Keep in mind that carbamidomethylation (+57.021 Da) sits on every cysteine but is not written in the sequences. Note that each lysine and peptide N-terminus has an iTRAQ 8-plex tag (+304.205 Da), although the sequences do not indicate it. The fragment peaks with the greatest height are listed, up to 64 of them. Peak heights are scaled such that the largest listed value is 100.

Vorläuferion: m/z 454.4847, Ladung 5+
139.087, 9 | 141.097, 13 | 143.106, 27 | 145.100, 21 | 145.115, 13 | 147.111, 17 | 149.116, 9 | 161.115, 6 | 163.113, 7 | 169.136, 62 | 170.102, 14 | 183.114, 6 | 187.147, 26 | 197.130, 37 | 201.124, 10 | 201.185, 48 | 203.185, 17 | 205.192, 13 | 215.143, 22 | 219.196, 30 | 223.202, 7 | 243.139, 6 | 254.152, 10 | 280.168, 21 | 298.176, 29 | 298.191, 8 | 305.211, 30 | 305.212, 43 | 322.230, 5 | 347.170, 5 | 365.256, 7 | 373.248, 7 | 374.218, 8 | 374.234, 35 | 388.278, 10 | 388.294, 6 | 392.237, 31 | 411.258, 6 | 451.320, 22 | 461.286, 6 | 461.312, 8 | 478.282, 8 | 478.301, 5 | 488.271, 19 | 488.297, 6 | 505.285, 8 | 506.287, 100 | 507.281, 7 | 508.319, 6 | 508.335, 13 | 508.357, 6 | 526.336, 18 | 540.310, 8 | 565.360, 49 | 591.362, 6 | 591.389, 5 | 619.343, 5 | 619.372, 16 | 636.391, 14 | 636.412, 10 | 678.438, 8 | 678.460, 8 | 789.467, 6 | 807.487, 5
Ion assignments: 506.287 is b2, 565.360 is y3, 305.212 is whole tag, 392.237 is b1, 298.176 is int PVT, 451.320 is y1, 488.271 is b2-H2O, 526.336 is b4++, 619.372 is b3, 508.335 is y2, 678.438 is y4, 789.467 is y5-H2O, 411.258 is int PVTL, 478.301 is a2, 807.487 is y5
Likeliest peptide: SNLKPVTLELGGK (near certain)
Modified residues: only the fixed ones; Elemental formula: C81[13C]21H178N25[15N]3O28; Error: -4.8 ppm; Intensity explained: 35%; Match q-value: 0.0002; Measured neutral mass: 2267.387 Da; Residues whose order the peaks leave open: P5-L8

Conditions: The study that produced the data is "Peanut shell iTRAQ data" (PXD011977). Organism(s): Arachis hypogaea. Recorded for this sample: run type: fraction series; material: shell; extract: high-pH reversed-phase peptide fraction; itraq channels: mixed treatment conditions. Digested with trypsin. The instrument in this experiment was TripleTOF 5600.